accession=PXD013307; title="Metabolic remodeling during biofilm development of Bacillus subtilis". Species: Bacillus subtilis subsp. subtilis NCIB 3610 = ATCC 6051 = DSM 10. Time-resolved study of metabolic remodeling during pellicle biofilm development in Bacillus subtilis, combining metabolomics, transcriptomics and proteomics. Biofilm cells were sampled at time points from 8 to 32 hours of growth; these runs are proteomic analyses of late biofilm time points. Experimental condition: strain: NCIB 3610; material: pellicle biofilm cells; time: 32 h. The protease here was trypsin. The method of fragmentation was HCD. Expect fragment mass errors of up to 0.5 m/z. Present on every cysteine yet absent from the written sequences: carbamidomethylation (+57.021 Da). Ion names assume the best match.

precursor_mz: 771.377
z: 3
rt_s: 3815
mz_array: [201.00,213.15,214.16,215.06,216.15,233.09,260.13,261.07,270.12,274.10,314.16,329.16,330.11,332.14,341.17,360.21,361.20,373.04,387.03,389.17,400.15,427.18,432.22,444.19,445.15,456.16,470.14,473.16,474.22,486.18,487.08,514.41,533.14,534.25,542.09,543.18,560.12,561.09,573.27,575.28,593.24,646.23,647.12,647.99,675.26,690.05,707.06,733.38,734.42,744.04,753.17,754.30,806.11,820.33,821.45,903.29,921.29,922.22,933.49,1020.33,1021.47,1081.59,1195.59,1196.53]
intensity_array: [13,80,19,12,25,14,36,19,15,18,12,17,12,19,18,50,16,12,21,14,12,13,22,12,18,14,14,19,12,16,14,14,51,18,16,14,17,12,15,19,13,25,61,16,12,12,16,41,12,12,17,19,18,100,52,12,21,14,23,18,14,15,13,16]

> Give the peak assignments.
y2 +IK at 260.13 | y4 +GD at 432.22 | y5 +T at 533.14 | y6 +L at 646.23 | y7 +S at 733.38 | y8 +S at 820.33 | y9 +L at 933.49 | y11 +DF at 1195.59 | y12++ +P at 647.12 | y14++ +DV at 754.30 | b6 at 593.24 | b9 +NVD at 921.29 | b10 +V at 1020.33 | b9-H2O at 903.29 | y5 M+1 at 534.25 | y7 M+1 at 734.42 | y8 M+1 at 821.45 | b9 M+1 at 922.22 | b10 M+1 at 1021.47

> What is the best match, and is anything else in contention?
MDSTSANVDVPDFLSSLTGDIK [very likely, 90%]

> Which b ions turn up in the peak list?
b6, b9 and b10.

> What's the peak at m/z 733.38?
The signal at m/z 733.38 corresponds to y7, namely the last 7 residues (SLTGDIK), charge 1+.

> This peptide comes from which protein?
Glutamyl-tRNA(Gln) amidotransferase subunit A (gatA, O06491), residues 236 to 257.

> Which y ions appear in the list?
y2, y4, y5, y6, y7, y8, y9, y11, y12 and y14.